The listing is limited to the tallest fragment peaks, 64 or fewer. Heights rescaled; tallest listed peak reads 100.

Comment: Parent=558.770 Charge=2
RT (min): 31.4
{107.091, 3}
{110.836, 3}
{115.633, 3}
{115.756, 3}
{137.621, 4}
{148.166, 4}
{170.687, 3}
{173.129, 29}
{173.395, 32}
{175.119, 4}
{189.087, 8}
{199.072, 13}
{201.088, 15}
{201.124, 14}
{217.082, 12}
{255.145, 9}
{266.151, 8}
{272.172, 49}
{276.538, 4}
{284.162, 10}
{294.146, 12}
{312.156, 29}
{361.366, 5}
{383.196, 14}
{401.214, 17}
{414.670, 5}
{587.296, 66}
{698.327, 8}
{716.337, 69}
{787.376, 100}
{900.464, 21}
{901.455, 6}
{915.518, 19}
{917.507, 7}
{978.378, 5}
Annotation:
787.376 y6
716.337 b6
587.296 y4
272.172 y2
173.129 int(SI-CO)
312.156 b3-H2O
900.464 y7
401.214 y3
201.088 int(AQ[Deamidated])
201.124 int(SI)
383.196 b4-H2O
199.072 b2-H2O
217.082 b2
294.146 y4++
255.145 y2-NH3
189.087 a2
698.327 b6-H2O
175.119 y1
Proposed peptide: ESIAQ[Deamidated]WEPR
Chance of being right: 99%
Alternatives: -
Mods: deamidation on Q5; Monoisotopic mass: 1115.5247 Da; Matched intensity: 80%; Bonds covered: 6 of 8; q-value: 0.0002; Protein's organism: Ferrimicrobium acidiphilum; Measured neutral mass: 1115.525 Da

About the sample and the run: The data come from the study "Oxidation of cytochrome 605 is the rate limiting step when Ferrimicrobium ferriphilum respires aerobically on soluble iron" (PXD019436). Taxonomy: Ferrimicrobium acidiphilum DSM 19497. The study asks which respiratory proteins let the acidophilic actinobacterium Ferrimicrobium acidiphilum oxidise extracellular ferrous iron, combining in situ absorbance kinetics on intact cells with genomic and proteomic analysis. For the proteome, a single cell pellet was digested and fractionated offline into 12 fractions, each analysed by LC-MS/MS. The protein sample was treated with trypsin for digestion. Acquired on Orbitrap Fusion with HCD.